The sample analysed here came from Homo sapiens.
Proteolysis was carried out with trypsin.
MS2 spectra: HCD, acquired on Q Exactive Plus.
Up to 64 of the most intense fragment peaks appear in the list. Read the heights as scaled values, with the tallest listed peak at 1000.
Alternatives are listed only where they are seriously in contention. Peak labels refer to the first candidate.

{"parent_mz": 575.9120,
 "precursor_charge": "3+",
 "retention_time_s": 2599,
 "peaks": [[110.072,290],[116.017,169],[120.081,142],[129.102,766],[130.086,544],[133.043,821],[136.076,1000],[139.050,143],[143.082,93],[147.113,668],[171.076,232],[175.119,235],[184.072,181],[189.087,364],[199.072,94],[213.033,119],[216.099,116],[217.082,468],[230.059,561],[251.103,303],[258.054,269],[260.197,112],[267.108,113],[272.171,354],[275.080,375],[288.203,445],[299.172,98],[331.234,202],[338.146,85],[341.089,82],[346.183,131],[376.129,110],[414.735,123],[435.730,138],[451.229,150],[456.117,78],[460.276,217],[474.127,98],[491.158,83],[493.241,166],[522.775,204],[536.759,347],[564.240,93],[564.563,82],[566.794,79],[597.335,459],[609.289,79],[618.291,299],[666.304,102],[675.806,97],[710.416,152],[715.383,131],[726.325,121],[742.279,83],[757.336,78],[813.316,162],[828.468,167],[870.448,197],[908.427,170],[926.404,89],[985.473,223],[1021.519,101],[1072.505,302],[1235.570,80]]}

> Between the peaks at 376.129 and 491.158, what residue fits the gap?
The gap is 115.029, which matches aspartate (D), residue mass 115.027.

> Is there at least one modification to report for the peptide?
Yes, it is modified: carbamidomethylation on C1 and carbamidomethylation on C8.

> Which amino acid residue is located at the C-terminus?
Lysine [K].

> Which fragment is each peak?
110.072,Imm-H
129.102,y1-H2O
130.086,y1-NH3
133.043,a1
136.076,Imm-Y
147.113,y1
189.087,int(TD-CO)
199.072,int(TD-H2O)
216.099,int(NT)
217.082,int(TD)
251.103,int(YS)
258.054,b2-NH3
260.197,y2
267.108,int(HE)
275.080,b2
299.172,y5++
331.234,y3
338.146,int(HEA)
376.129,b3
435.730,y7++
451.229,int(IHEA)
460.276,y4
474.127,b4-NH3
491.158,b4
493.241,y8++
536.759,y9++
597.335,y5
609.289,y10-H2O++
618.291,y10++
675.806,y11++
710.416,y6
726.325,y12++
870.448,y7
985.473,y8
1072.505,y9
1235.570,y10

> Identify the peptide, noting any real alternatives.
C(cam)NTDYSDC(cam)IHEAIK
Match probability: 99%

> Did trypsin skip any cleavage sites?
The peptide contains none.

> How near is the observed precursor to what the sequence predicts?
Theoretical m/z 575.9118; mass error +0.4 ppm.